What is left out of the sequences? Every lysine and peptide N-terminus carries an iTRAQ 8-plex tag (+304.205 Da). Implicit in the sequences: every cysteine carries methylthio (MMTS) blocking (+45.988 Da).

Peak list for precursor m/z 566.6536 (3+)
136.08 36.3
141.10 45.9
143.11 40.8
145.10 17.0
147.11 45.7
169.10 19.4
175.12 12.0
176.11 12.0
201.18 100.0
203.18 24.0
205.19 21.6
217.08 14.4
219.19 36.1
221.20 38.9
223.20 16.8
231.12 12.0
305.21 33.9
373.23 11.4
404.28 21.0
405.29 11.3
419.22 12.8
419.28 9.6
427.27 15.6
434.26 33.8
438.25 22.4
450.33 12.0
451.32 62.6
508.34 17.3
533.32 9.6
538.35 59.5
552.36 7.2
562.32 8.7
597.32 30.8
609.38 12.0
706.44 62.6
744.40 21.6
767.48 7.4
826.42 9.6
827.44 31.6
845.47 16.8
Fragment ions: y1 (451.32); y2 (538.35); y3 (609.38); y4 (706.44); b1 (434.26); b2 (597.32); b3 (744.40); Imm-Y (136.08)
Matches:
1. EYFTFPASK | 99%
Elemental formula: C67[13C]14H120N16[15N]2O21 | Bond coverage: 7 of 8 | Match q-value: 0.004 | Measured neutral mass: 1696.939 Da | Residues the ladder does not order: T4-F5

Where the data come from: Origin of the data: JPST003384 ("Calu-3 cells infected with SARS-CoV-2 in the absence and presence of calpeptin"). The sample originates from Homo sapiens. The study examines how the proteome of the human lung adenocarcinoma cell line Calu-3 changes on SARS-CoV-2 infection. Infection was done with and without calpeptin, a cysteine protease inhibitor that acts on the viral protease Mpro and on host cathepsin L and calpain. Each sample was fractionated, apparently by cation exchange, and the fractions were analysed by LC-MS/MS. Recorded for this sample: strain: Calu-3; material: cells. The sample was digested using trypsin. The instrument used was TripleTOF 5600.